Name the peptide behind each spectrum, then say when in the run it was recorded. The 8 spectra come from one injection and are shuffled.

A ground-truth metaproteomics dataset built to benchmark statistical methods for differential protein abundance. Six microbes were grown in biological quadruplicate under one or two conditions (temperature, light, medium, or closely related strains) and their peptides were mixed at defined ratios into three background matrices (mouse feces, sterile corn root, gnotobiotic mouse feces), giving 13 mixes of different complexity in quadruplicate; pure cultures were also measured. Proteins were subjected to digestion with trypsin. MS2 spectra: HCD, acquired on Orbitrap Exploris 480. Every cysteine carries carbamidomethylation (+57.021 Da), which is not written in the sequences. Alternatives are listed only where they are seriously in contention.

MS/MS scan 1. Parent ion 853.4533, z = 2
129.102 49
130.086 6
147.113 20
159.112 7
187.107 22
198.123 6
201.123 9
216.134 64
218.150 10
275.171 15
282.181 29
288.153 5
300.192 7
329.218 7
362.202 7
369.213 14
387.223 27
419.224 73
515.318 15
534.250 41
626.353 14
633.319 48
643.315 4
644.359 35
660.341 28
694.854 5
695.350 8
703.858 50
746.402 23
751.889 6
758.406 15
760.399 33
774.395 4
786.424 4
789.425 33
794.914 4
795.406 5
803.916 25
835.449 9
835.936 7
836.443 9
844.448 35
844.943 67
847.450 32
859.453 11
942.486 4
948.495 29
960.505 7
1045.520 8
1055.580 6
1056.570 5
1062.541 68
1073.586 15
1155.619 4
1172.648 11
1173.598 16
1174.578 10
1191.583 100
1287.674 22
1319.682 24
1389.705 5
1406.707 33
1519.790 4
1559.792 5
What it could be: {"VSISKENTTIVDGSGAK": 0.99}
Annotation: y1-H2O (129.10), y1-NH3 (130.09), y1 (147.11), a2 (159.11), b2 (187.11), int. SK-H2O (198.12), y2-NH3 (201.12), int. SK (216.13), y2 (218.15), y3 (275.17), b3-H2O (282.18), int. SIS (288.15), b3 (300.19), int. ISK (329.22), y4 (362.20), b4-H2O (369.21), b4 (387.22), y5 (419.22), b5 (515.32), y6 (534.25), b6-H2O (626.35), y7 (633.32), b6 (644.36), y13++ (660.34), y14-H2O++ (694.85), y14-NH3++ (695.35), y14++ (703.86), y8 (746.40), y15-NH3++ (751.89), b7 (758.41), y15++ (760.40), y16-H2O++ (794.91), y16-NH3++ (795.41), y16++ (803.92), p-H2O++ (844.45), p-NH3++ (844.94), y9 (847.45), b8 (859.45), b9-H2O (942.49), y10 (948.50), b9 (960.51), y11-NH3 (1045.52), b10-H2O (1055.58), y11 (1062.54), b10 (1073.59), b11-NH3 (1155.62), b11 (1172.65), y12 (1191.58), b12 (1287.67), y13 (1319.68), y14 (1406.71), y15 (1519.79), b16 (1559.79)
Elution time: 49.6 minutes

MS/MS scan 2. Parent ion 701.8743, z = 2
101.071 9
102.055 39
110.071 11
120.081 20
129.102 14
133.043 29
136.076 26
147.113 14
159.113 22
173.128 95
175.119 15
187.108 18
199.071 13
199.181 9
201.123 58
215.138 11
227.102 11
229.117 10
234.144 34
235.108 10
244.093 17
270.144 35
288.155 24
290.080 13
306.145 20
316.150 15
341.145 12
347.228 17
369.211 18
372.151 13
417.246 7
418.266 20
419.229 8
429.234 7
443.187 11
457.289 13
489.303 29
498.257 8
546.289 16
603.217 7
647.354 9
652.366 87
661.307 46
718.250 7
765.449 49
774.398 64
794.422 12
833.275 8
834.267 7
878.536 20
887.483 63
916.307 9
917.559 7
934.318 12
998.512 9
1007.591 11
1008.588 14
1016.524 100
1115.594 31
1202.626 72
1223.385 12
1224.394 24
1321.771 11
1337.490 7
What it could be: {"SLSVELLDELER": 0.99}
Annotation: E immonium (102.06), int. SV-CO (159.11), a2 (173.13), y1 (175.12), int. SV (187.11), b2 (201.12), int. VE (229.12), b3-H2O (270.14), b3 (288.16), int. SVE (316.15), b4-H2O (369.21), y3 (417.25), int. LSVE (429.23), b5-H2O (498.26), y4 (546.29), y6 (774.40), y7 (887.48), y8-H2O (998.51), y8 (1016.52), y9 (1115.59), y10 (1202.63)
Likely interfering peptide: AGDQACDDTCELIYAALSK (3+), giving y1 (147.11), y2 (234.14), b3 (244.09), y3 (347.23), b4 (372.15), y4 (418.27), b5 (443.19), y5 (489.30), b6 (603.22), y6 (652.37), b7 (718.25), y7 (765.45), b8 (833.28), y8 (878.54), b9 (934.32), b11 (1223.39)
Elution time: 115.5 minutes

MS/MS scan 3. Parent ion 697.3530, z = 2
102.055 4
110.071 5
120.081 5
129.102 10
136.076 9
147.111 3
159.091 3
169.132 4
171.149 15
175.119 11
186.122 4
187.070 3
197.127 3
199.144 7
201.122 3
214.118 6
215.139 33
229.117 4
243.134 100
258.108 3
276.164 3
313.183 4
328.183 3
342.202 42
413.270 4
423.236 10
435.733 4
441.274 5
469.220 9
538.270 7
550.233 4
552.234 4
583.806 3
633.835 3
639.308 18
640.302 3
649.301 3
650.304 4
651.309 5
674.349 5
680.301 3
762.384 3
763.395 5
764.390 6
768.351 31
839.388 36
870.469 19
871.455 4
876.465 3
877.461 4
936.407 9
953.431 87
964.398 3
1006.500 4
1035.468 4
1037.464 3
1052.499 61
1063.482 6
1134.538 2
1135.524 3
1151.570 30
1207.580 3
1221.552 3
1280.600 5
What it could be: {"LEVVNAETDFTR": 0.99}
Annotation: E immonium (102.06), F immonium (120.08), int. VV-CO (171.15), y1 (175.12), int. VN-CO (186.12), int. VV (199.14), int. EV-CO (201.12), int. VN (214.12), a2 (215.14), int. EV (229.12), b2 (243.13), y2 (276.16), b3 (342.20), y3 (423.24), b4 (441.27), y5 (639.31), y6 (768.35), y7 (839.39), y8-NH3 (936.41), y8 (953.43), y9-NH3 (1035.47), y9 (1052.50), y10-NH3 (1134.54), y10 (1151.57), y11 (1280.60)
Elution time: 79.0 minutes

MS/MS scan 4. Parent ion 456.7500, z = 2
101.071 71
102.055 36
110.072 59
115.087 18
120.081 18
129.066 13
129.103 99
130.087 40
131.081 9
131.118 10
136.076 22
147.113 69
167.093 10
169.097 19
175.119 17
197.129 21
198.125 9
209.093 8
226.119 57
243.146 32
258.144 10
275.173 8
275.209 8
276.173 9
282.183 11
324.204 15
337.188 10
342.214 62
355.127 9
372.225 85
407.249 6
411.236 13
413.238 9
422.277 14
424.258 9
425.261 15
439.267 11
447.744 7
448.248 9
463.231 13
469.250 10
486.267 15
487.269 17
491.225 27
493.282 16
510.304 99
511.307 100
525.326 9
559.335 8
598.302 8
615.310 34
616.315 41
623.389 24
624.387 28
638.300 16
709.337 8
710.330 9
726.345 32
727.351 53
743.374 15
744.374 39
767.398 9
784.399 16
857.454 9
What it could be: {"(pyro)-QIEHFKK": 0.99}
Annotation: Q immonium (101.07), E immonium (102.06), H immonium (110.07), F immonium (120.08), y1-H2O (129.10), y1-NH3 (130.09), y1 (147.11), a2 (197.13), y2 (275.21), y3 (422.28), p-H2O++ (447.74), a4 (463.23), b4 (491.23), y4 (559.34), b5 (638.30)
Likely interfering peptide: NKVPALQENPQK (3+), giving b2 (243.15), y2 (275.17), b3 (342.21), y3 (372.23), b4 (439.27), y4 (486.27), b5 (510.30), y5 (615.31), b6 (623.39), y6 (743.37)
Elution time: 40.1 minutes

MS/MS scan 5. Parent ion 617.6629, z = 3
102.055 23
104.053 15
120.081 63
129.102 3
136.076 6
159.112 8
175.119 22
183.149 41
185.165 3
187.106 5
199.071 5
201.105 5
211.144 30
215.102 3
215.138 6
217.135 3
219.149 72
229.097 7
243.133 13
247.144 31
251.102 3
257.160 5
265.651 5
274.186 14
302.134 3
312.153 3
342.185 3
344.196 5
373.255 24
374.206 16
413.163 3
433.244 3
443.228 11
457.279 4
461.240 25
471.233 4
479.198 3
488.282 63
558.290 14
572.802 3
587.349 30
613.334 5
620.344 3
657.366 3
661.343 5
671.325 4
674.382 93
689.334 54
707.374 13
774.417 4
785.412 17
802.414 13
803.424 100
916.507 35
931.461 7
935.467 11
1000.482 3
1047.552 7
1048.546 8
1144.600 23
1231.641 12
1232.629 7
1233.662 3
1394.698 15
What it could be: {"VFPIYSPMIESVDVVR": 0.99}
Annotation: E immonium (102.06), M immonium (104.05), F immonium (120.08), Y immonium (136.08), int. SV-CO (159.11), y1 (175.12), int. PI-CO (183.15), int. SV (187.11), int. PI (211.14), int. VD (215.10), int. IE-CO (215.14), a2 (219.15), int. IE (243.13), b2 (247.14), int. YS (251.10), y2-NH3 (257.16), y2 (274.19), int. SVD (302.13), int. PMI (342.19), b3 (344.20), y3 (373.26), int. PIY (374.21), b4 (457.28), int. PIYS (461.24), int. YSPM (479.20), y4 (488.28), int. PIYSP (558.29), y10++ (572.80), y5 (587.35), b5 (620.34), y6 (674.38), y12-NH3++ (689.33), b6 (707.37), y7-H2O (785.41), y7 (803.42), y8 (916.51), b8 (935.47), y9 (1047.55), b9 (1048.55), y10 (1144.60), y11 (1231.64), y12 (1394.70)
Elution time: 120.3 minutes

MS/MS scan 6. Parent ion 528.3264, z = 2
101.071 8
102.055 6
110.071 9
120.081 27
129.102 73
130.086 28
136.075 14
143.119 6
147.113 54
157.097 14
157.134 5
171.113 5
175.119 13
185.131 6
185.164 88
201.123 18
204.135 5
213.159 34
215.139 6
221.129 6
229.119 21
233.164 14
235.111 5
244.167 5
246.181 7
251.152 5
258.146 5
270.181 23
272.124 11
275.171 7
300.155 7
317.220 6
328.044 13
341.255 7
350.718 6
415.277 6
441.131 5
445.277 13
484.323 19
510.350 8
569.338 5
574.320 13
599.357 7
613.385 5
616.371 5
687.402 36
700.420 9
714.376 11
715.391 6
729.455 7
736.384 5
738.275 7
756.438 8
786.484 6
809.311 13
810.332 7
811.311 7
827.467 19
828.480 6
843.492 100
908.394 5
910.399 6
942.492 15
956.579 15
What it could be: {"VLGVLEGIQK": 0.99}
Annotation: Q immonium (101.07), E immonium (102.06), y1-H2O (129.10), y1-NH3 (130.09), int. LG-CO (143.12), y1 (147.11), int. GV (157.10), int. LG (171.11), a2 (185.16), b2 (213.16), y2-NH3 (258.15), b3 (270.18), y2 (275.17), int. LEG (300.16), y4 (445.28), y5 (574.32), y6 (687.40), y8 (843.49), y9 (956.58)
Elution time: 83.9 minutes

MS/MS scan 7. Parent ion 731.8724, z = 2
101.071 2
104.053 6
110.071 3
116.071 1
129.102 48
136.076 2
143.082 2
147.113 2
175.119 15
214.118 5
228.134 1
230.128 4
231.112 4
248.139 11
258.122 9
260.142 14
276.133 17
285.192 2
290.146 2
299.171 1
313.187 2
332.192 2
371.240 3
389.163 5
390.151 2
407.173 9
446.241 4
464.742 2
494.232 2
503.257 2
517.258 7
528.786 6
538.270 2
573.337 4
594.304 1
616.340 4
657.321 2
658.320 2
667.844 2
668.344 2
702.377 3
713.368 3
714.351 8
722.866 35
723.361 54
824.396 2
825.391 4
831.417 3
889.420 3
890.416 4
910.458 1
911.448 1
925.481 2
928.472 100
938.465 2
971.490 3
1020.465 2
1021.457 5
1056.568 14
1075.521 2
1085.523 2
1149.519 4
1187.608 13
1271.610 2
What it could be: {"QFMKPEEALVDR": 0.99}
Annotation: a1 (101.07), M immonium (104.05), y1 (175.12), a2 (248.14), b2-H2O (258.12), int. MK (260.14), b2 (276.13), y2 (290.15), b3-H2O (389.16), b3-NH3 (390.15), b3 (407.17), y8++ (464.74), b4-H2O (517.26), y9++ (528.79), y5 (573.34), y10++ (594.30), y11++ (667.84), y11++ isotope (668.34), y6 (702.38), p-H2O++ (722.87), p-NH3++ (723.36), y7 (831.42), b7 (890.42), y8-H2O (910.46), y8-NH3 (911.45), y8 (928.47), y9 (1056.57), y10 (1187.61), b11-NH3 (1271.61)
Likely interfering peptide: AAAVQMCSGVDPVR (2+), giving b2 (143.08), b3 (214.12), b4 (313.19), y3 (371.24), y8 (889.42), y9 (1020.47)
Elution time: 64.9 minutes

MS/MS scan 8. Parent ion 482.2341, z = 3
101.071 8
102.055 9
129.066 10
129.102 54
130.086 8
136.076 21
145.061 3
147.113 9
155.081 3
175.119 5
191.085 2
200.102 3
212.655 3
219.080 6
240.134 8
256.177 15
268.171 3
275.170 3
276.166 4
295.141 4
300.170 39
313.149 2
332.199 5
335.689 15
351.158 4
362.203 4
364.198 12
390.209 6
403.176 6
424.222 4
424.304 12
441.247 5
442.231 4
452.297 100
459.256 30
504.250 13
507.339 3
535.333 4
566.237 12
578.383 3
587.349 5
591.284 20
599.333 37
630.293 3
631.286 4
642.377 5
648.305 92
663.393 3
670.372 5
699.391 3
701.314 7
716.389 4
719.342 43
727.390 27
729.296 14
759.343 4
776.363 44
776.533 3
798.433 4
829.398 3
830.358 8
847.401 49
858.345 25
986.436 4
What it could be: {"MRDYYEKPSQK": 0.99}
Annotation: Q immonium (101.07), E immonium (102.06), y1-H2O (129.10), y1-NH3 (130.09), Y immonium (136.08), y1 (147.11), y2 (275.17), y3 (362.20), b3 (403.18), y4-H2O (441.25), y4-NH3 (442.23), y4 (459.26), b4 (566.24), y5 (587.35), y6 (716.39), b5 (729.30), b6 (858.35), b7 (986.44)
Likely interfering peptide: RVPVM(ox)AGAGSNNTR (3+), giving y1 (175.12), b2 (256.18), y2 (276.17), y3 (390.21), b4 (452.30), y4 (504.25), y5 (591.28), b5 (599.33), y6 (648.31), b6 (670.37), y7 (719.34), b7 (727.39), y8 (776.36), y9 (847.40)
Elution time: 34.6 minutes